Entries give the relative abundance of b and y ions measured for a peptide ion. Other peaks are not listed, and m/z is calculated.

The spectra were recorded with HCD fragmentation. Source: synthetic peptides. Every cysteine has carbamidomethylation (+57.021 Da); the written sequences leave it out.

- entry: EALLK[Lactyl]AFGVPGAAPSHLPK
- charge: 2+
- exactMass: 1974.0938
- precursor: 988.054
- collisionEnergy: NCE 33
m/z (Th);Abundance;ion
147.113;0.066;y1
201.087;0.158;b2
244.166;0.081;y2
314.171;0.374;b3
357.250;0.014;y3
427.255;0.131;b4
613.843;0.018;b12^2+
649.361;0.012;b13^2+
678.393;0.015;y6
697.888;0.310;b14^2+
741.404;0.005;b15^2+
749.430;0.004;y7
809.933;0.011;b16^2+
1001.567;0.007;b9
1226.678;0.091;b12
1297.715;0.053;b13
1394.768;1.000;b14
1618.859;0.016;b16

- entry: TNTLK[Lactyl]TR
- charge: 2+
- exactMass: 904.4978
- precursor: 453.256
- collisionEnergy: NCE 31
m/z (Th);Abundance;ion
175.119;0.617;y1
216.098;0.548;b2
276.167;0.249;y2
295.187;0.023;y4^2+
317.146;0.102;b3
366.200;0.002;b6^2+
402.732;0.007;y6^2+
430.230;0.012;b4
476.283;0.729;y3
589.367;0.465;y4
630.346;0.008;b5
690.414;1.000;y5
804.457;0.118;y6

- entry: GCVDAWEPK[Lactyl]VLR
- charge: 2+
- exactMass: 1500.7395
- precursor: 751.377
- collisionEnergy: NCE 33
m/z (Th);Abundance;ion
175.119;0.498;y1
288.203;0.177;y2
317.128;0.048;b3
387.271;0.058;y3
432.155;0.072;b4
684.440;1.000;y5
813.483;0.606;y6
999.562;0.768;y7
1070.599;0.388;y8
1185.626;0.697;y9
1284.695;0.195;y10

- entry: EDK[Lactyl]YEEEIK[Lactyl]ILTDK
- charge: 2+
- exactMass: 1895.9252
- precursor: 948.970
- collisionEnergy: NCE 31
m/z (Th);Abundance;ion
147.113;0.271;y1
245.077;0.044;b2
262.140;0.271;y2
363.187;0.573;y3
445.193;1.000;b3
451.781;0.003;y7^2+
476.271;0.649;y4
589.356;0.454;y5
608.256;0.078;b4
645.345;0.043;y10^2+
654.796;0.005;b9^2+
711.338;0.005;b10^2+
737.299;0.068;b5
789.472;0.399;y6
818.404;0.020;b12^2+
826.935;0.003;y12^2+
866.341;0.037;b6
902.556;0.229;y7
995.384;0.043;b7
1031.598;0.260;y8
1108.468;0.034;b8
1160.641;0.420;y9
1289.683;0.612;y10
1308.584;0.055;b9
1421.668;0.017;b10
1452.747;0.402;y11
1652.863;0.020;y12

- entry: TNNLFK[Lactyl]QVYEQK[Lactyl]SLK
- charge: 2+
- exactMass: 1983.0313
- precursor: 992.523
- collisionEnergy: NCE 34
m/z (Th);Abundance;ion
147.113;0.552;y1
216.098;1.000;b2
260.197;0.562;y2
330.141;0.669;b3
347.229;0.417;y3
443.225;0.476;b4
547.345;0.303;y4
590.293;0.086;b5
675.404;0.249;y5
790.409;0.136;b6
804.446;0.334;y6
918.468;0.095;b7
967.509;0.880;y7
1066.578;0.568;y8
1194.636;0.470;y9
1394.753;0.719;y10
1541.821;0.399;y11
1654.905;0.105;y12

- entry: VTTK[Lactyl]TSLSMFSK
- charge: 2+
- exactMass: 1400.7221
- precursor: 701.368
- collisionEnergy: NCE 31
m/z (Th);Abundance;ion
147.113;0.672;y1
201.123;0.642;b2
234.145;0.225;y2
302.171;0.424;b3
381.213;0.298;y3
502.287;0.031;b4
512.254;0.180;y4
550.786;0.088;y9^2+
584.800;0.025;b10^2+
599.286;0.329;y5
601.310;0.146;y10^2+
603.335;0.072;b5
628.316;0.044;b11^2+
651.834;0.046;y11^2+
712.370;0.112;y6
799.402;0.473;y7
803.451;0.263;b7
900.450;1.000;y8
1021.523;0.014;b9
1100.566;0.289;y9
1168.592;0.026;b10
1201.613;0.270;y10
1255.624;0.007;b11
1302.661;0.058;y11

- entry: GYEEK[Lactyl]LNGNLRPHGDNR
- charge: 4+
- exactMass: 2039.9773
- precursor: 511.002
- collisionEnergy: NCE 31
m/z (Th);Abundance;ion
175.119;0.332;y1
221.092;0.620;b2
289.162;0.904;y2
299.638;0.029;y5^2+
340.150;0.075;b5^2+
350.135;0.041;b3
379.195;0.809;y10^3+
404.189;0.021;y3
417.210;0.058;y11^3+
426.215;0.211;y7^2+
449.561;0.123;b11^3+
453.714;0.026;b7^2+
454.904;0.071;y12^3+
461.210;0.132;y4
479.177;0.054;b4
482.225;0.080;b8^2+
482.757;0.058;y8^2+
521.610;0.085;y13^3+
539.779;0.108;y9^2+
568.289;0.994;y10^2+
595.788;0.028;b10^2+
625.311;1.000;y11^2+
673.839;0.265;b11^2+
681.853;0.870;y12^2+
695.322;0.093;y6
781.911;0.050;y13^2+
792.377;0.061;b6
851.423;0.004;y7
906.420;0.094;b7
1077.485;0.007;b9

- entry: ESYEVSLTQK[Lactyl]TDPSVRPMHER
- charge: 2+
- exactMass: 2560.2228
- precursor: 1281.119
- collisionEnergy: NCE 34
m/z (Th);Abundance;ion
175.119;0.313;y1
380.145;0.092;b3
509.188;0.107;b4
669.314;0.226;y5
1091.550;0.383;y18^2+
1108.568;1.000;y9

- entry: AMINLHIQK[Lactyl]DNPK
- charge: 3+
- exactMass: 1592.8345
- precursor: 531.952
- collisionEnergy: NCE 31
m/z (Th);Abundance;ion
147.113;0.155;y1
203.085;0.324;b2
244.166;0.372;y2
316.169;0.002;b3
340.681;0.005;b6^2+
358.208;0.084;y3
401.209;0.007;y6^2+
457.751;0.011;y7^2+
473.235;0.064;y4
526.280;0.475;y8^2+
543.296;0.003;b5
561.310;0.075;b9^2+
582.822;0.195;y9^2+
639.844;0.458;y10^2+
673.352;0.135;y5
675.845;0.007;b11^2+
680.355;0.036;b6
696.386;1.000;y11^2+
761.906;0.090;y12^2+
793.439;0.003;b7
801.410;0.217;y6
914.494;0.261;y7
921.497;0.037;b8
1051.553;0.161;y8
1164.637;0.023;y9
1278.680;0.007;y10

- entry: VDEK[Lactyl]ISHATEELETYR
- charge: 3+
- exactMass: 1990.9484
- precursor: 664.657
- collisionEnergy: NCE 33
m/z (Th);Abundance;ion
175.119;0.993;y1
215.103;0.554;b2
338.182;0.253;y2
344.145;0.062;b3
439.230;0.475;y3
441.222;0.071;b7^2+
544.261;0.115;b4
568.273;0.729;y4
624.796;0.341;y10^2+
668.312;0.403;y11^2+
681.357;0.639;y5
724.854;0.295;y12^2+
810.399;0.390;y6
824.912;0.477;y13^2+
881.436;0.099;b7
889.434;0.380;y14^2+
939.442;0.467;y7
946.947;1.000;y15^2+
952.473;0.127;b8
1040.490;0.995;y8
1053.521;0.064;b9
1111.527;0.980;y9
1248.585;0.486;y10
1311.606;0.143;b11
1335.618;0.762;y11
1448.702;0.147;y12

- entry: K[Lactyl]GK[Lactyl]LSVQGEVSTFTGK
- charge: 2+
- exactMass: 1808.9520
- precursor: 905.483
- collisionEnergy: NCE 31
m/z (Th);Abundance;ion
147.113;0.127;y1
204.134;0.085;y2
258.145;0.182;b2
305.182;0.158;y3
452.250;0.093;y4
458.261;1.000;b3
463.235;0.015;y9^2+
536.288;0.015;b9^2+
553.298;0.088;y5
571.345;0.209;b4
640.330;0.200;y6
658.377;0.025;b5
676.856;0.012;y13^2+
739.398;0.107;y7
757.445;0.028;b6
803.920;0.013;b14^2+
832.430;0.005;b15^2+
868.441;0.028;y8
885.504;0.033;b7
925.463;0.304;y9
1053.521;0.078;y10
1071.568;0.012;b9
1152.589;0.125;y11
1239.622;0.212;y12
1257.668;0.036;b11
1352.706;0.127;y13
1358.716;0.006;b12
1552.822;0.033;y14
1609.843;0.002;y15
1663.854;0.005;b15